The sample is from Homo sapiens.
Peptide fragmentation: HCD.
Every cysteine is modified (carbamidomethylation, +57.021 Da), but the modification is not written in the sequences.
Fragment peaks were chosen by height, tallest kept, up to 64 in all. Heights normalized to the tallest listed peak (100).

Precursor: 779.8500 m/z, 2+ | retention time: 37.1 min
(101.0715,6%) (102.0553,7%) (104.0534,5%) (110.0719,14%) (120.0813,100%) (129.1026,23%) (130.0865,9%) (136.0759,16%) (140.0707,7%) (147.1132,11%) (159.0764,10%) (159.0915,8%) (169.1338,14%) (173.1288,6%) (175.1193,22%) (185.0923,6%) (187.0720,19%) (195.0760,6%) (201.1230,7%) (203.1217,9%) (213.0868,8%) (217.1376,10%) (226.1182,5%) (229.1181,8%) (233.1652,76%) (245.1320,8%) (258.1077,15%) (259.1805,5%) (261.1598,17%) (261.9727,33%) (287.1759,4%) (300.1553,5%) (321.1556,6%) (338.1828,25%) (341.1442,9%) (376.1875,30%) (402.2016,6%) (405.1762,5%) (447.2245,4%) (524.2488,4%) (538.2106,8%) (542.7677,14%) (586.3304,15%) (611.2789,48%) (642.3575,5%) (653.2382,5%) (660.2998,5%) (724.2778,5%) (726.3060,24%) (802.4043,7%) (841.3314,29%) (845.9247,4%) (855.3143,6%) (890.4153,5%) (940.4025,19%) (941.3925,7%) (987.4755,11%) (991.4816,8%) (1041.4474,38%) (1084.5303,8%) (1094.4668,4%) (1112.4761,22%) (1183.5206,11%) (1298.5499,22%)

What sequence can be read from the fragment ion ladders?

For the precursor at m/z 779.8500 in charge state 2+, the neutral mass is 1557.685 Da.

y ladder from the C-terminus, baseline water + proton = 19.018:
y1 175.1193: +156.1015 = R
y2 338.1828: +163.0635 = Y
y 524.2488: +186.0660 = tentatively W, or A + D, or E + G, order unknown
y 611.2789: +87.0301 = S
y 726.3060: +115.0271 = D
y 841.3314: +115.0254 = D
y 940.4025: +99.0711 = V
y 1041.4474: +101.0449 = T
y 1112.4761: +71.0287 = A
y 1183.5206: +71.0445 = A
y 1298.5499: +115.0293 = D
Interval from the last y ion to the full peptide (MH+): 260.14 = tentatively F + L/I, order unknown

b ions, from the N-terminus, starting at a proton (1.007):
b2 261.1598: +260.1525 = tentatively F + L/I, order unknown
b3 376.1875: +115.0277 = D
b4 447.2245: +71.0370 = A

Partial sequence: <gap 260.1525>DAATVDDS<gap 186.0660>YR.

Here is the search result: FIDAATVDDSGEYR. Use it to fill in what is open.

260.1525: FI, 260.152 by calculation
186.0660: GE, 186.064 by calculation
Its calculated mass is 1557.695 Da, and the precursor gives 1557.685.

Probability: 90%
Peak identities: 175.12 (y1), 338.18 (y2), 524.25 (y4), 611.28 (y5), 726.31 (y6), 841.33 (y7), 940.40 (y8), 1041.45 (y9), 1112.48 (y10), 1183.52 (y11), 1298.55 (y12), 261.16 (b2), 376.19 (b3), 447.22 (b4), 321.16 (y2-NH3), 1094.47 (y10-H2O), 233.17 (a2), 159.08 (int. DA-CO), 173.13 (int. TV-CO), 187.07 (int. DA), 201.12 (int. TV), 229.12 (int. ID), 258.11 (int. DAA), 300.16 (int. IDA), 102.06 (imm(E)), 120.08 (imm(F)), 136.08 (imm(Y))